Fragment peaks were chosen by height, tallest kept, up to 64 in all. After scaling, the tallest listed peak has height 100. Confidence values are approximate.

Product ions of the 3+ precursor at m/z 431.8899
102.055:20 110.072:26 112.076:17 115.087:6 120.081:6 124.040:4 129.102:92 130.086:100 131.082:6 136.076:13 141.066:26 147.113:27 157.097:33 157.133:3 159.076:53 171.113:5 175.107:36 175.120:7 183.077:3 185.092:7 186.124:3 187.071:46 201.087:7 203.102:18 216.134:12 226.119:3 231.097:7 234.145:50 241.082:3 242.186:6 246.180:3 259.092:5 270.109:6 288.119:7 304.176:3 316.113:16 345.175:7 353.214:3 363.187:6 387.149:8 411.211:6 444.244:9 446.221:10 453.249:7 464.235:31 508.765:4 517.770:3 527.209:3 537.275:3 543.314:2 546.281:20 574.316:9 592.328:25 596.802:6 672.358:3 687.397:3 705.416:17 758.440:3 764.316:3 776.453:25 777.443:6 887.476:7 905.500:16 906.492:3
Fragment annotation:
147.113,y1
234.145,y2
363.187,y3
464.235,y4
592.328,y5
705.416,y6
353.214,y6++
776.453,y7
905.500,y8
453.249,y8++
517.770,y9++
546.281,y10++
596.802,y11++
203.102,b2
129.102,y1-H2O
130.086,y1-NH3
216.134,y2-H2O
345.175,y3-H2O
446.221,y4-H2O
574.316,y5-H2O
687.397,y6-H2O
758.440,y7-H2O
887.476,y8-H2O
444.244,y8-H2O++
508.765,y9-H2O++
537.275,y10-H2O++
185.092,b2-H2O
175.107,a2
131.082,int. TG-CO
141.066,int. TG-H2O
159.076,int. TG
183.077,int. EA-H2O
187.071,int. GE
201.087,int. EA
231.097,int. TE
241.082,int. EE-H2O
242.186,int. LK
259.092,int. EE
270.109,int. TGE-H2O
288.119,int. TGE
316.113,int. GEE
387.149,int. GEEA
102.055,imm(E)
Rank 1: TTGEEALKTESK
Reliability: 0.99
Alternatives: none close
Chemical formula: C53H92N14O23
Theoretical neutral mass: 1292.6460 Da
Precursor mass error: +1.5 ppm
Matched intensity: 83%
Bonds covered: 11 of 11
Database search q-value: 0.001
Organism: Neurospora crassa
Neutral mass: 1292.648 Da
Stretches of unproven order: none

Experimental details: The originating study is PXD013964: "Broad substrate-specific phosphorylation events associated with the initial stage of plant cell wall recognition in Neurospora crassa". The specimen is from Neurospora crassa. Recorded for this sample: strain: FGSC 2489; genotype: wild type; medium: Vogel's salts, pre-grown on 2% sucrose; treatment: glucomannodextrins; dose: 2 mM; time: 2 minute. Peptides were produced with trypsin as the protease. What were the spectra measured on? Q Exactive.